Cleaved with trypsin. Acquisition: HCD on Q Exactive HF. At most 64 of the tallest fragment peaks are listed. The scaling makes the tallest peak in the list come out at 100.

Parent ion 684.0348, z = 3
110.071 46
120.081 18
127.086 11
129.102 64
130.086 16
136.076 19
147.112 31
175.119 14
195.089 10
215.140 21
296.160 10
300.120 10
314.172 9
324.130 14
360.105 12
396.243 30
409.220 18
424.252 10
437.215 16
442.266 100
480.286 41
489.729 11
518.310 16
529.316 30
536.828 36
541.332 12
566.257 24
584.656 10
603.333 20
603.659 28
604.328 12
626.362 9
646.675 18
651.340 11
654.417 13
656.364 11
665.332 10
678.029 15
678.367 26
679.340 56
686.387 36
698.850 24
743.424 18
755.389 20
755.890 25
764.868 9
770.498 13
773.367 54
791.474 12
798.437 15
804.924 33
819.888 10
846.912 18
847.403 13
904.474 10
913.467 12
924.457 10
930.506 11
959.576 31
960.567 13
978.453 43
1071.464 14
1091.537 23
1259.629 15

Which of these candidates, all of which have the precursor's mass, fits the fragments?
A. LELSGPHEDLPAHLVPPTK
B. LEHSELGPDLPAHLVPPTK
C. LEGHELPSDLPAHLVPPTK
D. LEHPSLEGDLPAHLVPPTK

C - LEGHELPSDLPAHLVPPTK. Count the b and y ions that match: 17 for A, 17 for B, 20 for C and 17 for D.

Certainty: 99%
Annotation: [(110.071, "imm H"), (129.102, "y1-H2O"), (130.086, "y1-NH3"), (147.112, "y1"), (195.089, "internal-GH"), (215.140, "a2"), (296.160, "internal-PPT"), (300.120, "internal-PSD"), (324.130, "internal-EGH"), (396.243, "y7²⁺"), (409.220, "a4"), (424.252, "y4-H2O"), (437.215, "b4"), (442.266, "y4"), (480.286, "y9²⁺"), (489.729, "b9²⁺"), (518.310, "internal-PAHLV"), (536.828, "y10²⁺"), (541.332, "y5"), (566.257, "b5"), (603.333, "y17³⁺"), (654.417, "y6"), (678.029, "prec-H2O³⁺"), (678.367, "prec-NH3³⁺"), (679.340, "b6"), (686.387, "y13²⁺"), (698.850, "b13²⁺"), (755.389, "b14²⁺"), (755.890, "b14²⁺+i"), (791.474, "y7"), (798.437, "y15-H2O²⁺"), (804.924, "b15²⁺"), (959.576, "y9"), (978.453, "b9"), (1091.537, "b10"), (1259.629, "b12")]